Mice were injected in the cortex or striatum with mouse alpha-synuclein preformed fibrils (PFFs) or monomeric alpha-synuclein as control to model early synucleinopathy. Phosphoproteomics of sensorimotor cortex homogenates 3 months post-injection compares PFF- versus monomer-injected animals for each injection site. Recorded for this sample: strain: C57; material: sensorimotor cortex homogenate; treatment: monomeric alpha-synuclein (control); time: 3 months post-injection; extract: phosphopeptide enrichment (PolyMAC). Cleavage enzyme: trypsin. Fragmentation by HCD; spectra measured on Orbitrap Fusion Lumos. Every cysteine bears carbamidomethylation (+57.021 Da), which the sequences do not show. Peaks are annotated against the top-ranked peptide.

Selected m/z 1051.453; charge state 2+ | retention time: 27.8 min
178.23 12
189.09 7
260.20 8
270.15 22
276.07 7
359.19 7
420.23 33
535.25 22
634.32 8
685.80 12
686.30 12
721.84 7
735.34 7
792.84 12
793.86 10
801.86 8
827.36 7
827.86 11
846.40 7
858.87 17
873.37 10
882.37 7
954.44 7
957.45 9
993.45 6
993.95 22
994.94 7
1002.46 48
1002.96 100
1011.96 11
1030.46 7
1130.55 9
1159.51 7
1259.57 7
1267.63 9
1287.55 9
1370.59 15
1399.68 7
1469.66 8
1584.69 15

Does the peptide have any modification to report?
Modified: yes (phosphorylation on T12).

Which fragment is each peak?
y2 = 260.20, y3 = 420.23, y4 = 535.25, y5 = 634.32, b2 = 189.09, b4 = 359.19, b9 = 1030.46, b11 = 1287.55, y7-H3PO4 = 846.40, y10-H3PO4 = 1267.63, b3-H2O = 270.15, b12-H3PO4 = 1370.59, b12-H3PO4++ = 685.80, b13-H3PO4 = 1469.66, b13-H3PO4++ = 735.34, b14-H3PO4 = 1584.69, b14-H3PO4++ = 792.84, a11 = 1259.57, precursor-H3PO4++ = 1002.46, internal DC = 276.07, precursor-H3PO4++ isotope = 1002.96

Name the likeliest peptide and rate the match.
STVASCMHRQET(+79.97)VDCLK
Reliability: very high
Other possibilities: -

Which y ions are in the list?
y2, y3, y4 and y5.

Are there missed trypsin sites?
1 (after R9).